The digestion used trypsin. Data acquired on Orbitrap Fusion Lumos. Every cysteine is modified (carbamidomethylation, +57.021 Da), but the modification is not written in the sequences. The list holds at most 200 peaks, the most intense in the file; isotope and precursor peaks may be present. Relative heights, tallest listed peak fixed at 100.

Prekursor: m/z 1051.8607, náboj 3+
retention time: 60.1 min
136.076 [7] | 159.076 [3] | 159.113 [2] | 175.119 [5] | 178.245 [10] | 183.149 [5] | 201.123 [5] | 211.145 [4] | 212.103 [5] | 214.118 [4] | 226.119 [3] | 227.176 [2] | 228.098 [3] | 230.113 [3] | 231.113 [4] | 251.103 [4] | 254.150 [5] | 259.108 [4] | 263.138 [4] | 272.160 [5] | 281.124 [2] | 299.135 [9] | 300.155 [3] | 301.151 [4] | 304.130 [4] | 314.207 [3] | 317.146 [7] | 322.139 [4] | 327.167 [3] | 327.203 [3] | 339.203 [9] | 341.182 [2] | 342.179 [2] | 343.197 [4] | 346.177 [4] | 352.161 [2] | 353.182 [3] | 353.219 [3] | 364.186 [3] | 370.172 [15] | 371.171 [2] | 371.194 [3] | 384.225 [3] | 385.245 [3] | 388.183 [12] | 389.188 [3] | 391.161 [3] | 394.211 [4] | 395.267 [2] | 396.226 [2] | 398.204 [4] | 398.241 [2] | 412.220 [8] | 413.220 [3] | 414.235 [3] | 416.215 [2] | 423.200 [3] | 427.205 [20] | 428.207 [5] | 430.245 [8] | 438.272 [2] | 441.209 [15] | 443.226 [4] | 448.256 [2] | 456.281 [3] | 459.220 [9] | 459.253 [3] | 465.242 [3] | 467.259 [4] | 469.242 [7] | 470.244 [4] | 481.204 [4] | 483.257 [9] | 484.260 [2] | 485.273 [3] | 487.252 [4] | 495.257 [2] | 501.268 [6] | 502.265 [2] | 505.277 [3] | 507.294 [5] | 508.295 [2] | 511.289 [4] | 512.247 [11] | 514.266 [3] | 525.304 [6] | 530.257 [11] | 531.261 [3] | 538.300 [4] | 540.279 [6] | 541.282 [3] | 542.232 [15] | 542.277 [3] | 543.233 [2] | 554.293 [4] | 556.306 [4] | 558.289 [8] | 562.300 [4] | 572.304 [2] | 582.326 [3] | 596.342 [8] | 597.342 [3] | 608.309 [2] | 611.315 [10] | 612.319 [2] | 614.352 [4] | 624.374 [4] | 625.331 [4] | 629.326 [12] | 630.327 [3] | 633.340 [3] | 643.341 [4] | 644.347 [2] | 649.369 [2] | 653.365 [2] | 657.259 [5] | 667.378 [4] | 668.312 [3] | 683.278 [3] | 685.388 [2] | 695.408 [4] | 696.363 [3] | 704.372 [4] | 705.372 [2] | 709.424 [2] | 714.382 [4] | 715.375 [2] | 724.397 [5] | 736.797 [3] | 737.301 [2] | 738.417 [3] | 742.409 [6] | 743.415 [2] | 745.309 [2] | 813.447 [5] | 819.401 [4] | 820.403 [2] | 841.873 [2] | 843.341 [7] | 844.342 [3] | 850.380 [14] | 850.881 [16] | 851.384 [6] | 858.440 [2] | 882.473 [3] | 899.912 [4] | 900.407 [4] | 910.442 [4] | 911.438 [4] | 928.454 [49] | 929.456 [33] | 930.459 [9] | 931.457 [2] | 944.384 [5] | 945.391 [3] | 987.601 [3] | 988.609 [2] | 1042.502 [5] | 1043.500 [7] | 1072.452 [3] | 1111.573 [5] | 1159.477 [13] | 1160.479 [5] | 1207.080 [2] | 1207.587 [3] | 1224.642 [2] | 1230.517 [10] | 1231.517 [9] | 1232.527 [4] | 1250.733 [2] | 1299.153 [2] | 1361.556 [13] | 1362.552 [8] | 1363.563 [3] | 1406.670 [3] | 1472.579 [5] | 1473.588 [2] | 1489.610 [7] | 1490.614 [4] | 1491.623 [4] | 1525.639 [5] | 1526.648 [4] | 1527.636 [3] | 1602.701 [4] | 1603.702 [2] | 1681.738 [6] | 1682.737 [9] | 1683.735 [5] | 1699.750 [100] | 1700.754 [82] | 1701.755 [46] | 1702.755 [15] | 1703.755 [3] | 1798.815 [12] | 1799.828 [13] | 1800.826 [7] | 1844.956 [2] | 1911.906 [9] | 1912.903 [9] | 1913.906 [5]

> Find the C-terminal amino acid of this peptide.
Arginine, i.e. R.

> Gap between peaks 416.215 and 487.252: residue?
The gap equals 71.037 and corresponds to alanine (A), which has a residue mass of 71.037.

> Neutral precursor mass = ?
(m/z − 1.00728) × 3 = 3152.560 Da.

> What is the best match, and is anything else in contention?
VSGTAAAAIASAASILVPIQMASQTWDDHDR
Estimated probability: 99%
Lower-ranked matches: none in contention

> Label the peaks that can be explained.
175.119 (y1), 427.205 (y3), 542.232 (y4), 657.259 (y5), 843.341 (y6), 944.384 (y7), 1072.452 (y8), 1159.477 (y9), 1230.517 (y10), 1361.556 (y11), 1489.610 (y12), 745.309 (y12²⁺), 1602.701 (y13), 1699.750 (y14), 850.380 (y14²⁺), 1798.815 (y15), 899.912 (y15²⁺), 1911.906 (y16), 416.215 (b5), 487.252 (b6), 558.289 (b7), 629.326 (b8), 742.409 (b9), 813.447 (b10), 1472.579 (y12-NH3), 736.797 (y12-NH3²⁺), 1681.738 (y14-H2O), 1682.737 (y14-NH3), 841.873 (y14-NH3²⁺), 226.119 (b3-H2O), 327.167 (b4-H2O), 398.204 (b5-H2O), 469.242 (b6-H2O), 540.279 (b7-H2O), 611.315 (b8-H2O), 724.397 (b9-H2O), 882.473 (b11-H2O), 1111.573 (b14-H2O), 159.113 (a2), 459.253 (a6), 159.076 (internal GT), 183.149 (internal PI-CO), 201.123 (internal SI), 211.145 (internal PI), 212.103 (internal QT-H2O), 214.118 (internal AAA), 227.176 (internal IL), 230.113 (internal QT), 254.150 (internal IAS-H2O), 272.160 (internal IAS), 299.135 (internal SQT-H2O), 301.151 (internal GTAA), 314.207 (internal SIL), 317.146 (internal SQT), 327.203 (internal AAAI), 339.203 (internal PIQ), 343.197 (internal AIAS), 385.245 (internal ASIL), 388.183 (internal ASQT), 438.272 (internal VPIQ), 470.244 (internal PIQM), 541.282 (internal PIQMA), 389.188 (internal ASQT 13C), 428.207 (y3 13C), 543.233 (y4 13C), 612.319 (b8-H2O 13C), 630.327 (b8 13C), 737.301 (y12-NH3²⁺ 13C), 743.415 (b9 13C), 844.342 (y6 13C), 850.881 (y14²⁺ 13C), 851.384 (y14²⁺ 13C2), 900.407 (y15²⁺ 13C), 945.391 (y7 13C), 1160.479 (y9 13C), 1231.517 (y10 13C), 1232.527 (y10 13C2), 1362.552 (y11 13C), 1363.563 (y11 13C2), 1473.588 (y12-NH3 13C), 1490.614 (y12 13C), 1491.623 (y12 13C2), 1603.702 (y13 13C), 1683.735 (y14-NH3 13C), 1700.754 (y14 13C), 1701.755 (y14 13C2), 1702.755 (y14 13C3), 1799.828 (y15 13C), 1800.826 (y15 13C2), 1912.903 (y16 13C), 1913.906 (y16 13C2)

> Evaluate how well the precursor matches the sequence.
The computed m/z is 1051.8593; the error is therefore +1.3 ppm.